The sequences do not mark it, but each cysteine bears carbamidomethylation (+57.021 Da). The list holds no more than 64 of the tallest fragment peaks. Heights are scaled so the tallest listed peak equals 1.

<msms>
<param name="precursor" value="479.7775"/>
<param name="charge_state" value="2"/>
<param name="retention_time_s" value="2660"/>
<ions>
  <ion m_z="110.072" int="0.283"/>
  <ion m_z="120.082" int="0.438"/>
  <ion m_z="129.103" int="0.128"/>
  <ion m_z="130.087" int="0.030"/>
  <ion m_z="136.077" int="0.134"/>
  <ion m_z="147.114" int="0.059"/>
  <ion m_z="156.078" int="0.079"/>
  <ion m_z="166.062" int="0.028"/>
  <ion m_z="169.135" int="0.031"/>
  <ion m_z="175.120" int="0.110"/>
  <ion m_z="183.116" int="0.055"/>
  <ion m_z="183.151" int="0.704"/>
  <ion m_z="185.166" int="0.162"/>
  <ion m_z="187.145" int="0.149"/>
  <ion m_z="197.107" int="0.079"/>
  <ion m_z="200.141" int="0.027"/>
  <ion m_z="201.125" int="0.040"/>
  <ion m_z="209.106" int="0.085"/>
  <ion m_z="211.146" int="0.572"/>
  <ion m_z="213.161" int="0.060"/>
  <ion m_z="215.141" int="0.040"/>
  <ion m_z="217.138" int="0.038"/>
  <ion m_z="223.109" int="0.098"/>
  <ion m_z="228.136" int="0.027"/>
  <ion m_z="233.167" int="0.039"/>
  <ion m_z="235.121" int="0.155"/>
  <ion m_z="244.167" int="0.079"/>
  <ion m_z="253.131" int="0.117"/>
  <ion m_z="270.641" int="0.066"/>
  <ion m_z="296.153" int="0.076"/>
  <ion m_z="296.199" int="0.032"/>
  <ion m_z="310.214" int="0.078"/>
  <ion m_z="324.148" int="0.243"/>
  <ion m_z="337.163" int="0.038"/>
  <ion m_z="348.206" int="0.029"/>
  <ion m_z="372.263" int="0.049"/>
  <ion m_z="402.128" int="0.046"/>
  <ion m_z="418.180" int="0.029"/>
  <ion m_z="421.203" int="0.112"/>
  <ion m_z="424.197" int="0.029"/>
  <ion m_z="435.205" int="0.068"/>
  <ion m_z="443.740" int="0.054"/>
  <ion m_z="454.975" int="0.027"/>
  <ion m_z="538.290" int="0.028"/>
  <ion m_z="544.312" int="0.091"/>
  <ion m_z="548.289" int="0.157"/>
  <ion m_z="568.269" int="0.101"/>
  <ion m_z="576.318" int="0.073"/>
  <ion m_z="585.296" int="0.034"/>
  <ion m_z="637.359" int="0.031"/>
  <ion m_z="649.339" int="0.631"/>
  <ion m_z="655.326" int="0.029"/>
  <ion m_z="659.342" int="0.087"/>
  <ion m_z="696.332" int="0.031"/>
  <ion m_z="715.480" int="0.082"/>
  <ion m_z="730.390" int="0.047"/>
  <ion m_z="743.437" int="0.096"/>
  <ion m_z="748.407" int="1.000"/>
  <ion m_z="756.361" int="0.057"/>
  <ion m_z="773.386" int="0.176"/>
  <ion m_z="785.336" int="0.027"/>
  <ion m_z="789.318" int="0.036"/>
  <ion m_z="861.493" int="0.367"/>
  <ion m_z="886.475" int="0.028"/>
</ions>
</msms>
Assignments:
| m/z | ion |
|---|---|
| 175.120 | y1 |
| 435.205 | y3 |
| 548.289 | y4 |
| 649.339 | y5 |
| 748.407 | y6 |
| 861.493 | y7 |
| 211.146 | b2 |
| 310.214 | b3 |
| 418.180 | y3-NH3 |
| 730.390 | y6-H2O |
| 183.151 | a2 |
| 183.116 | internal-VT-H2O |
| 185.166 | internal-LV-CO |
| 187.145 | internal-TL-CO |
| 201.125 | internal-VT |
| 213.161 | internal-LV |
| 215.141 | internal-TL |
Leading candidate: PLVTLMER
Probability correct: 0.99
Modified residues: none | Mass error: +9.1 ppm | Intensity explained: 53% | Precursor neutral mass: 957.540 Da

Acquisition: The analysed material came from Homo sapiens. Peptides were fragmented with HCD.